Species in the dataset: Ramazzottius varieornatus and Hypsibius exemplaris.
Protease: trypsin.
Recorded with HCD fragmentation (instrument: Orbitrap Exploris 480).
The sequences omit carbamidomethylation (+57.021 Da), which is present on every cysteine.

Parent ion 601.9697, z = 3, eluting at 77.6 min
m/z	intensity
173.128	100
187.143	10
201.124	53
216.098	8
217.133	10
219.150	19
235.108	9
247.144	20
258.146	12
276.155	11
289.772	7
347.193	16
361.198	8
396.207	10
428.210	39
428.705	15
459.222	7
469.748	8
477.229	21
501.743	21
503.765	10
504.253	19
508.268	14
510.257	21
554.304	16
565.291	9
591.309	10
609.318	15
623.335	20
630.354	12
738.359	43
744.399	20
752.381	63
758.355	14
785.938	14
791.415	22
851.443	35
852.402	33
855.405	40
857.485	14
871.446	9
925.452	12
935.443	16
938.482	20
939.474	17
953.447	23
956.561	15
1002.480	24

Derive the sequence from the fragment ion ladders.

A precursor at m/z 601.9697 with charge 3+ means a neutral mass of 1802.887 Da.

y series, C-terminal end first, starting from the mass of water plus a proton (19.018):
y2 276.155: +257.137 = a gap, perhaps E + K, or R + T
y3 347.193: +71.038 = A
y4 510.257: +163.064 = Y
y5 623.335: +113.078 = L/I
y6 752.381: +129.046 = E
Final y -> MH+: 1051.51 = unidentified residues

b-ion ladder, read starting at the N-terminus, from a single proton (1.007):
b? 361.198: +360.191 = unidentified residues
b? 508.268: +147.070 = F
b? 609.318: +101.050 = T
b? 738.359: +129.041 = E
b? 852.402: +114.043 = N
b? 953.447: +101.045 = T

Between the cleavages of b 953.447 and y 752.381, by the precursor mass: 99.07 = V

These steps get as far as <360.191>FTENTVELYA<257.137>, leaving the gaps open. Each L may be isoleucine.

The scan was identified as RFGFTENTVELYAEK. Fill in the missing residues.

RFG accounts for the 360.191 gap (calc. 360.191).
EK accounts for the 257.137 gap (calc. 257.138).
Whole peptide: calculated 1802.884 Da, measured 1802.887.

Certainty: 99%
Fragment assignments: 276.155 = y2, 347.193 = y3, 510.257 = y4, 623.335 = y5, 752.381 = y6, 361.198 = b3, 508.268 = b4, 609.318 = b5, 738.359 = b6, 852.402 = b7, 953.447 = b8, 477.229 = b8^2+, 258.146 = y2-H2O, 591.309 = b5-H2O, 935.443 = b8-H2O, 925.452 = a8